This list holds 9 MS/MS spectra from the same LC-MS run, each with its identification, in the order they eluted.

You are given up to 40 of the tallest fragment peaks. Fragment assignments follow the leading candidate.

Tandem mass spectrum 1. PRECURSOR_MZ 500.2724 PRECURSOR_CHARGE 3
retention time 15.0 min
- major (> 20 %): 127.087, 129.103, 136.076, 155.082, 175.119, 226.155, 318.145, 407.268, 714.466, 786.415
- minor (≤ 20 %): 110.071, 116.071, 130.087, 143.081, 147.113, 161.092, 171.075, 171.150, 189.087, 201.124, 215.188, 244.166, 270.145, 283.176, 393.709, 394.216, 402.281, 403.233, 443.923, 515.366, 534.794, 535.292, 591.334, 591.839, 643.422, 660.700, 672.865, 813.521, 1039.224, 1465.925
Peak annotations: y1 = 175.119, y7 = 786.415, y7^2 = 393.709, y10^2 = 534.794, y11^2 = 591.334, y12^2 = 672.865, b2 = 155.082, b3 = 318.145, a2 = 127.087, int. GPK = 283.176, immonium Y = 136.076, y11^2 13C = 591.839
Plausible peptides:
- GPYLGPKPADEAKR	90%
Matched intensity: 41% | Order not fixed by the main ion series: G1-P2, G5-K7, P8-K13

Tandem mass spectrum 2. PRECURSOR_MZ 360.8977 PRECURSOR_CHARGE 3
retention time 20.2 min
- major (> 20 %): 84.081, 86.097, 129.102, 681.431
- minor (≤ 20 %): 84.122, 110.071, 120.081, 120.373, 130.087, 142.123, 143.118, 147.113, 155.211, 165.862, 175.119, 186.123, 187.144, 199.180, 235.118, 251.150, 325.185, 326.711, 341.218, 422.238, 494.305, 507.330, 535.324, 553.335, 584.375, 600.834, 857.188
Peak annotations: y1 = 147.113, y3^2 = 187.144, y1-H2O = 129.102, y1-NH3 = 130.087, b5-H2O = 553.335, immonium K-NH3 = 84.081, immonium L/I = 86.097, immonium H = 110.071
Plausible peptides:
- KSLEIHLLK	85%
Matched intensity: 69% | Order not fixed by the main ion series: K1-H6

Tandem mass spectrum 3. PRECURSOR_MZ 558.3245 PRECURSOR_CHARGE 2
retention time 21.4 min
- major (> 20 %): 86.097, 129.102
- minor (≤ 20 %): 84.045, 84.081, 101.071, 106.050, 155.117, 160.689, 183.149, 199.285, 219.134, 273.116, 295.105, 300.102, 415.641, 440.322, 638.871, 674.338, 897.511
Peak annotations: y1 = 106.050, y2 = 219.134, b4 = 440.322, b9 = 897.511, immonium Q-NH3 = 84.045, immonium K-NH3 = 84.081, immonium L/I = 86.097, immonium Q = 101.071
Plausible peptides:
- KIVVANSGQLS	90%
Matched intensity: 65% | Order not fixed by the main ion series: K1-V4, A5-Q9

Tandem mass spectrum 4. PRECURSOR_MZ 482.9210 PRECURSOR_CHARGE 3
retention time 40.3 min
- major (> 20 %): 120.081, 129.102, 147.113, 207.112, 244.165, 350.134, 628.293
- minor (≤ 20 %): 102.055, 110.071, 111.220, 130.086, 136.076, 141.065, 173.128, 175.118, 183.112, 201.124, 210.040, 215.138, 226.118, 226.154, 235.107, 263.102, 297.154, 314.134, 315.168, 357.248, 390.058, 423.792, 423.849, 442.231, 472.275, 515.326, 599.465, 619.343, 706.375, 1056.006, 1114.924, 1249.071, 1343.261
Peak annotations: y1 = 147.113, y2 = 244.165, y3 = 357.248, y4 = 472.275, y5 = 619.343, y6 = 706.375, b3 = 315.168, b6 = 628.293, y1-H2O = 129.102, y1-NH3 = 130.086, y2-H2O = 226.154, b3-H2O = 297.154, int. IS-CO = 173.128, int. IS-H2O = 183.112, int. IS = 201.124, int. SF-CO = 207.112, int. SF = 235.107, int. FD = 263.102, int. PTD = 314.134, int. SFD = 350.134, int. DKPT = 442.231, immonium F = 120.081
Plausible peptides:
- ADKPTDISFDIPK	99%
Matched intensity: 77% | Order not fixed by the main ion series: A1-K3, P4-D6

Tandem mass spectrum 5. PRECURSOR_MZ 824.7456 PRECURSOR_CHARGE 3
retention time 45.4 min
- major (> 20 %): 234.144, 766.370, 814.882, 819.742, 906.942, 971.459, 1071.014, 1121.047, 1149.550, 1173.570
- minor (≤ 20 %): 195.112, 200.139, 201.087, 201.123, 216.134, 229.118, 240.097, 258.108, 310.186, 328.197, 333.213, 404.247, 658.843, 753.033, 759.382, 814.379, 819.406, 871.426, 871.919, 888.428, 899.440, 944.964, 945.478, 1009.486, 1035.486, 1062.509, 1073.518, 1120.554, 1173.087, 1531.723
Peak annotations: y2 = 234.144, y3 = 333.213, y4 = 404.247, y12^2 = 658.843, b2 = 200.139, b3 = 328.197, b14^2 = 814.379, y2-H2O = 216.134, y15-NH3^2 = 814.882, b3-H2O = 310.186, b9-H2O = 1009.486
Plausible peptides:
- KAQQELEEAEERADLAEQAVSK	90%
Matched intensity: 33% | Order not fixed by the main ion series: K1-A2, Q4-E10, E11-D14, L15-Q18, S21-K22

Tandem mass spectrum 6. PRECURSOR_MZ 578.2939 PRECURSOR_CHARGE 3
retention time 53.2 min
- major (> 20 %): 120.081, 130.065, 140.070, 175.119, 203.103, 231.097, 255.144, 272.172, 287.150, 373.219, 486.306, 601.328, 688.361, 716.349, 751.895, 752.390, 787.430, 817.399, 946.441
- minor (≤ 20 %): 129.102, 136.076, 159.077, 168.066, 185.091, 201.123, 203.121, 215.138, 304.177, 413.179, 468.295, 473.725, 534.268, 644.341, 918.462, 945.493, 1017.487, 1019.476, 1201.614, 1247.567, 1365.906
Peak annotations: y1 = 175.119, y2 = 272.172, y3 = 373.219, y4 = 486.306, y5 = 601.328, y6 = 688.361, y7 = 787.430, y12^2 = 751.895, b2 = 231.097, b4 = 534.268, b6 = 817.399, b7 = 946.441, b7^2 = 473.725, b10 = 1247.567, y2-NH3 = 255.144, y4-H2O = 468.295, a2 = 203.103, int. LT = 215.138, int. FR = 304.177, int. PWE = 413.179, immonium F = 120.081, y12^2 13C = 752.390
Plausible peptides:
- TEFRPWEVSDLTPR	99%
Matched intensity: 72% | Order not fixed by the main ion series: T1-E2, F3-R4, P5-W6

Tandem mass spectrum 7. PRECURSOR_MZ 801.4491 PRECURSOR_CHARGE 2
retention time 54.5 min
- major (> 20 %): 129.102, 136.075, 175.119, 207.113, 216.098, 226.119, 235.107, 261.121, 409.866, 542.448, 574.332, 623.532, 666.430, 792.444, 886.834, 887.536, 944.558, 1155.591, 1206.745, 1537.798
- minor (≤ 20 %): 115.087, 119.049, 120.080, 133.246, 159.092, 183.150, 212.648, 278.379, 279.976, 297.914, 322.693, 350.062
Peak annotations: y1 = 175.119, y5 = 574.332, y8 = 887.536, y9 = 944.558, parent-H2O^2 = 792.444
Plausible peptides:
- KLDDSVGTVISALQR	90%
Matched intensity: 24% | Order not fixed by the main ion series: K1-V6, T8-I10, S11-Q14

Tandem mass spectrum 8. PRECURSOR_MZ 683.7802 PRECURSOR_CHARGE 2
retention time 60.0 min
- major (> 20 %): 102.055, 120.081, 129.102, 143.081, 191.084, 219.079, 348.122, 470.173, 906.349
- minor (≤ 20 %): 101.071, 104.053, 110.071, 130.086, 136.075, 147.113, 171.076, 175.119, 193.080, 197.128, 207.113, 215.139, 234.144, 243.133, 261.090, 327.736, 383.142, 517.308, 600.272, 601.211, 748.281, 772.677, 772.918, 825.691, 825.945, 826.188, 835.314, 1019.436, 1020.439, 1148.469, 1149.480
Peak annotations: y1 = 147.113, y2 = 234.144, y3 = 383.142, y4 = 470.173, y5 = 601.211, y6 = 748.281, y7 = 835.314, y8 = 906.349, y9 = 1019.436, y10 = 1148.469, b2 = 219.079, b3 = 348.122, y1-H2O = 129.102, y1-NH3 = 130.086, a2 = 191.084, int. EL-CO = 215.139, int. EL = 243.133, int. ME = 261.090, immonium E = 102.055, immonium M = 104.053, immonium F = 120.081, y10 13C = 1149.480
Plausible peptides:
- SMELASFMSC[+45.9877]SK	99%
Matched intensity: 65% | Order not fixed by the main ion series: S1-M2

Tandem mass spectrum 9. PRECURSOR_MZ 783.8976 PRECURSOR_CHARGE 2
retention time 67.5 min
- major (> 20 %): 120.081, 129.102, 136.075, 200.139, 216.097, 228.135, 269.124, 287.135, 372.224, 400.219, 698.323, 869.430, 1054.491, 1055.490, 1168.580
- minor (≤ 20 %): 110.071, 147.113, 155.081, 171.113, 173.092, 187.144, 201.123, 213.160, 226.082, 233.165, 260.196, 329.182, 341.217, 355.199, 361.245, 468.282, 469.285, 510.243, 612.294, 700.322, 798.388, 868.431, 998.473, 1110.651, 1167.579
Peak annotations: y1 = 147.113, y2 = 260.196, y3 = 361.245, y4 = 510.243, y6 = 698.323, y8 = 868.431, y10 = 1054.491, y11 = 1167.579, b2 = 173.092, b3 = 287.135, b4 = 400.219, y1-H2O = 129.102, b2-H2O = 155.081, b3-H2O = 269.124, a4 = 372.224, int. TNL = 329.182, int. NLL = 341.217
Plausible peptides:
- ATNLLGEAVSTC[+45.9877]TLK	99%
Matched intensity: 48% | Order not fixed by the main ion series: A1-T2, G6-E7, A8-V9, S10-T11

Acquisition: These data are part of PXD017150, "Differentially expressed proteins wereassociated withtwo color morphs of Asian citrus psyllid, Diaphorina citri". Derived from Diaphorina citri. Cleaved with trypsin. Note that the instrument was Q Exactive.